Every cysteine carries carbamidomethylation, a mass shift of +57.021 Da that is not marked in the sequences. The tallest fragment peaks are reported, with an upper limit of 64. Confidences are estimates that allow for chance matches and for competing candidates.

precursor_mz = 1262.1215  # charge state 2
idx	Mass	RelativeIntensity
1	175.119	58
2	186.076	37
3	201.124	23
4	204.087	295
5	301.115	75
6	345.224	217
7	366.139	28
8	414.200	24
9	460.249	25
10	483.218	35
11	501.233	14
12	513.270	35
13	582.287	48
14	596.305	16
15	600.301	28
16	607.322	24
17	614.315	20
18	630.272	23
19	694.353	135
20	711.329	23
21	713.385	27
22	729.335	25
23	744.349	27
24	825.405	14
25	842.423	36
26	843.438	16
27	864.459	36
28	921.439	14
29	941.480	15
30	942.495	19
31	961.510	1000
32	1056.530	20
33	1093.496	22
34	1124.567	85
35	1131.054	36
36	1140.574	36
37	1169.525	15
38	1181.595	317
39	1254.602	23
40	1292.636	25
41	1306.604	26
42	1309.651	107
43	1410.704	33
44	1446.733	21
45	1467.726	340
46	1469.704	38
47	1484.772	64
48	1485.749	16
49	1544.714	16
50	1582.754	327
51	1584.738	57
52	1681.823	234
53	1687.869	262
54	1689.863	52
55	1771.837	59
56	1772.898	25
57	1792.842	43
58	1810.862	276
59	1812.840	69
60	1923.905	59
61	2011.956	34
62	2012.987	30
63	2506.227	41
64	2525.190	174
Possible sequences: {"VLN[Deamidated]GQSIEVDGTQGYPGLSFDGIR": 0.90}
PTMs: deamidation on N3; Chemical formula: C110H171N29O39; Monoisotopic mass: 2522.2289 Da; Source protein: Plectin isoform X1 (plecb, A0A8M9PDC8); Protein positions: 4017-4040; Measured neutral mass: 2522.228 Da; Order not shown by the fragments: V1-Q5, G17-L18, G22-I23
Identified fragments:
  175.119 y1
  201.124 int. SI
  301.115 int. N[Deamidated]GQ
  345.224 y3
  414.200 int. LN[Deamidated]GQ
  460.249 y4
  513.270 b5
  582.287 b6-H2O
  600.301 b6
  607.322 y5
  694.353 y6
  713.385 b7
  825.405 b8-NH3
  842.423 b8
  864.459 y8
  961.510 y9
  1056.530 b10
  1124.567 y10
  1181.595 y11
  1292.636 y12-NH3
  1309.651 y12
  1410.704 y13
  1467.726 y14
  1544.714 b15-H2O
  1582.754 y15
  1681.823 y16
  1792.842 y17-H2O
  1810.862 y17

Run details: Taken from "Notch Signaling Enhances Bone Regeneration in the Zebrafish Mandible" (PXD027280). Species: Danio rerio. Sample conditions: material: regenerating mandible tissue. Digestion: trypsin. Instrument: Q Exactive HF. Charge deconvolution was applied to those fragments whose charge was readable.